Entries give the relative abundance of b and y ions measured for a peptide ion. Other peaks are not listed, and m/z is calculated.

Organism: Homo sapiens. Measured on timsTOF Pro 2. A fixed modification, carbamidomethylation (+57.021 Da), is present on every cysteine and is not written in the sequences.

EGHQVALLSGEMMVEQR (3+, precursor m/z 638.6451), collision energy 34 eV
[303.178] 55 y2 / [397.188] 94 y6^2 / [432.220] 45 y3 / [468.251] 59 b9^2 / [531.289] 43 y4 / [551.257] 5 b5 / [622.294] 69 b6 / [662.329] 100 y5 / [735.378] 62 b7 / [793.370] 72 y6
[795.903] 62 y14^2 / [848.462] 52 b8 / [922.412] 30 y7 / [935.495] 32 b9 / [979.434] 46 y8 / [1066.466] 61 y9 / [1121.559] 47 b11

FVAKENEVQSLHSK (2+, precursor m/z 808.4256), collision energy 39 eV
[247.144] 87 b2 / [318.181] 100 b3 / [446.276] 67 b4 / [571.320] 58 y5 / [575.319] 82 b5 / [689.362] 37 b6 / [699.378] 30 y6 / [798.447] 89 y7 / [917.473] 70 b8 / [927.489] 37 y8
[1041.532] 40 y9 / [1045.531] 60 b9 / [1170.575] 57 y10 / [1369.707] 41 y12

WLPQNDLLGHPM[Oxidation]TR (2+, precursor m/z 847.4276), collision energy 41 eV
[300.171] 72 b2 / [520.255] 100 y4 / [657.314] 95 y5 / [714.335] 99 y6 / [827.419] 50 y7 / [867.436] 44 b7 / [1174.600] 50 b10 / [1297.632] 60 y11 / [1394.685] 35 y12

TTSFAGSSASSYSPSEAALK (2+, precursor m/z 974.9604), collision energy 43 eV
[402.271] 50 y4 / [715.398] 77 y7 / [810.363] 53 b9 / [965.494] 100 y9 / [984.427] 58 b11 / [1052.526] 60 y10 / [1210.595] 6 y12 / [1234.522] 32 b13 / [1297.627] 39 y13 / [1384.659] 37 y14
[1441.681] 53 y15 / [1512.718] 45 y16

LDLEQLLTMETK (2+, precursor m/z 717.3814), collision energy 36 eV
[342.202] 75 b3 / [377.203] 76 y3 / [471.245] 68 b4 / [508.244] 57 y4 / [599.304] 51 b5 / [609.291] 40 y5 / [712.388] 47 b6 / [722.375] 44 y6 / [825.472] 37 b7 / [835.459] 87 y7
[926.519] 53 b8 / [963.518] 59 y8 / [1092.561] 100 y9 / [1205.645] 27 y10 / [1320.672] 39 y11